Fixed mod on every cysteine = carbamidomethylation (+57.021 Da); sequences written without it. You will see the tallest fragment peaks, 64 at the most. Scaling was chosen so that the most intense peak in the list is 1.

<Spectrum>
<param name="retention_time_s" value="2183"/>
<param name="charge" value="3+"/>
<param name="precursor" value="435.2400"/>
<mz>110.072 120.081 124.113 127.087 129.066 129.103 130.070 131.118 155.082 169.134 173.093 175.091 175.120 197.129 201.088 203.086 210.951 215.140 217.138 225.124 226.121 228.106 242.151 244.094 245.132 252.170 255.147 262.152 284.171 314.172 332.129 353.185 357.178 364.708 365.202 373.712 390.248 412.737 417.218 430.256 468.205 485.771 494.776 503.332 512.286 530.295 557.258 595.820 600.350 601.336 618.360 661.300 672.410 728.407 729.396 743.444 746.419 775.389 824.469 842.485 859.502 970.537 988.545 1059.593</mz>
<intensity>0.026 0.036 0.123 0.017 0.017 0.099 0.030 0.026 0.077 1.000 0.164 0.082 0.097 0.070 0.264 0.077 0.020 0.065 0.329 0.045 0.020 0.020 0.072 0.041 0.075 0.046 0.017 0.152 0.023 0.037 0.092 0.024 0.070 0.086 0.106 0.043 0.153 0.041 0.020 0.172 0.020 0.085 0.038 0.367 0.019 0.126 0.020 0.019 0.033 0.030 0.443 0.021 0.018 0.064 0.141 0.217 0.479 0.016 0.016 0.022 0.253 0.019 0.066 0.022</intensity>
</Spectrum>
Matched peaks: [(175.120, "y1 +R"), (262.152, "y2 +S"), (390.248, "y3 +K"), (503.332, "y4 +L"), (252.170, "y4^2"), (618.360, "y5 +D"), (746.419, "y6 +Q"), (373.712, "y6^2"), (859.502, "y7 +I"), (430.256, "y7^2"), (988.545, "y8 +E"), (494.776, "y8^2"), (1059.593, "y9 +A"), (530.295, "y9^2"), (595.820, "y10^2 +M"), (245.132, "b2 +LM"), (600.350, "y5-H2O"), (601.336, "y5-NH3"), (728.407, "y6-H2O"), (729.396, "y6-NH3"), (364.708, "y6-H2O^2"), (365.202, "y6-NH3^2"), (970.537, "y8-H2O"), (485.771, "y8-H2O^2"), (217.138, "a2"), (173.093, "int(AE-CO)"), (175.091, "int(MA-CO)"), (201.088, "int(AE)"), (203.086, "int(MA)"), (242.151, "int(IQ)"), (244.094, "int(QD)"), (314.172, "int(AEI)"), (332.129, "int(MAE)"), (357.178, "int(IQD)")]
Best hit: LMAEIQDLKSR
Match confidence: 99%
Modified residues: none
Molecular formula: C55H98N16O18S
Theoretical neutral mass: 1302.6966 Da
Precursor error: +1.2 ppm
Backbone bonds with an ion: 10 of 10
Source protein: THO complex subunit 5 (THOC5, Q13769)
Precursor neutral mass: 1302.698 Da
Order not shown by the fragments: none

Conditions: Taxonomy: Homo sapiens. The protease used was trypsin. The technique used to fragment the peptides was HCD.